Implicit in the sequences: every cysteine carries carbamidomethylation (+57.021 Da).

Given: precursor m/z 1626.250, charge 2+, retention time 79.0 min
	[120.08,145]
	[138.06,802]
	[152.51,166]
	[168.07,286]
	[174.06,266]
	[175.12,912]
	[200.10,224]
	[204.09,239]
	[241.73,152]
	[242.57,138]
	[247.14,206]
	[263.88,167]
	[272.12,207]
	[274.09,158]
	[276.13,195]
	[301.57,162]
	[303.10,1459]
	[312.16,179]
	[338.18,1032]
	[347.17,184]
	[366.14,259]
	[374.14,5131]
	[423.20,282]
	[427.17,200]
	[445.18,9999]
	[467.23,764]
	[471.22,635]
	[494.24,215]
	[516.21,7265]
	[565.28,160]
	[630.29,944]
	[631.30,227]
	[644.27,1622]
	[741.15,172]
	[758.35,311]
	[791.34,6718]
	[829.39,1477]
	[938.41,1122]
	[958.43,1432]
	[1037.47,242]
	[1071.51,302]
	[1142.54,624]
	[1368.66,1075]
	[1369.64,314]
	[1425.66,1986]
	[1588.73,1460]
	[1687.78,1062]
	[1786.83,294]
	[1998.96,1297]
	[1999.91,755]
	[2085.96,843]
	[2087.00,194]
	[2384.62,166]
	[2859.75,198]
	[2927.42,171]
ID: (ac)-MEAAAQFFVESPDVVYGPEAIEAQYEYR (99%)
Mods: acetylation on the N-terminus | Formula: C148H211N33O48S | Theoretical neutral mass: 3250.4805 Da | Matched intensity: 90% | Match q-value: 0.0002 | Protein match: Inositol-3-phosphate synthase 1 (ISYNA1, Q9NPH2) | Protein positions: 1-28 | Protein's organism: Homo sapiens | Precursor neutral mass: 3250.485 Da | Order taken from the database: P12-V14, P18-E19
Explained peaks: b4+ at 445.18, b5+ at 516.21, b7+ at 791.34, b3+ at 374.14, y12+ at 1425.66, b6+ at 644.27, y6+ at 829.39, y13+ at 1588.73, b2+ at 303.10, y7+ at 958.43, y17+ at 1998.96, b8+ at 938.41, y11+ at 1368.66, y14+ at 1687.78, y2+ at 338.18, y4+ at 630.29, y1+ at 175.12, y18+ at 2085.96, y3+ at 467.23, y9+ at 1142.54, y5+ at 758.35, y8+ at 1071.51, int(QFF) at 423.20, b1+ at 174.06, b9+ at 1037.47, int(AQ) at 200.10, int(AQFF) at 494.24, int(EAA) at 272.12, int(FV) at 247.14, b4-H2O+ at 427.17, int(QF) at 276.13, int(AQF) at 347.17, int(PDV) at 312.16, imm F at 120.08

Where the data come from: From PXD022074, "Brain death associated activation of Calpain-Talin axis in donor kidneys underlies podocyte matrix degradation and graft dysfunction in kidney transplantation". The analysed material came from Homo sapiens. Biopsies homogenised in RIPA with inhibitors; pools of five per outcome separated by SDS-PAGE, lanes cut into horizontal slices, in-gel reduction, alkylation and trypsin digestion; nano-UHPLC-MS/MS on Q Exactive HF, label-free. Sample details: run type: fraction series; material: kidney cortex biopsy, pooled; fraction: gel slice 12. Proteolytic enzyme: trypsin. Spectra were acquired on Q Exactive HF.